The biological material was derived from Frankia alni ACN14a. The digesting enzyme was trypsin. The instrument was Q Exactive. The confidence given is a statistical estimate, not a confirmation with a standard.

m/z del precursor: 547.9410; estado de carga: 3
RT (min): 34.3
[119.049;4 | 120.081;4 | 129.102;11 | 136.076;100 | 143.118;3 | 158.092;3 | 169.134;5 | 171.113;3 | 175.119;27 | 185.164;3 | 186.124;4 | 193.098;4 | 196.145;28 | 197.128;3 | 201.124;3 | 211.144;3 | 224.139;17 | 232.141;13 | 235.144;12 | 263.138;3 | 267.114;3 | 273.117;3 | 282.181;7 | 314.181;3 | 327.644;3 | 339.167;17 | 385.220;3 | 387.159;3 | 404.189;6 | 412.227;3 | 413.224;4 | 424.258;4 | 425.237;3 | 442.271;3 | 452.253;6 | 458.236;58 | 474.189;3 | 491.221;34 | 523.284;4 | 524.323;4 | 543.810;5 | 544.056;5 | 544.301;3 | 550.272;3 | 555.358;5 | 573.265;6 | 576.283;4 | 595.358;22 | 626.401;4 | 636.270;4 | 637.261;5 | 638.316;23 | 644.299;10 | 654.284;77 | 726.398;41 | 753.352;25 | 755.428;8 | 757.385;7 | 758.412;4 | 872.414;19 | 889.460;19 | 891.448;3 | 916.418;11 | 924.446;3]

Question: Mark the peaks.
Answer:
mz,ion
136.076,imm. Y
158.092,a3
175.119,y1
186.124,int(GK)
211.144,int(PL)
235.144,int(YV-28)
263.138,int(YV)
273.117,y2-17
282.181,int(PLA)
314.181,b4
327.644,y5^2
387.159,y3-17
404.189,y3
413.224,int(PLAM)
474.189,y4-17
491.221,y4
524.323,b6
576.283,int(PLAMY)
595.358,b7
636.270,y5-18
637.261,y5-17
654.284,y5
726.398,b8
753.352,y6
889.460,b9
916.418,y7

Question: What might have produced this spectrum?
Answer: AGGKPLAMYVYSNDR
Match probability: 99%
Other contenders: none close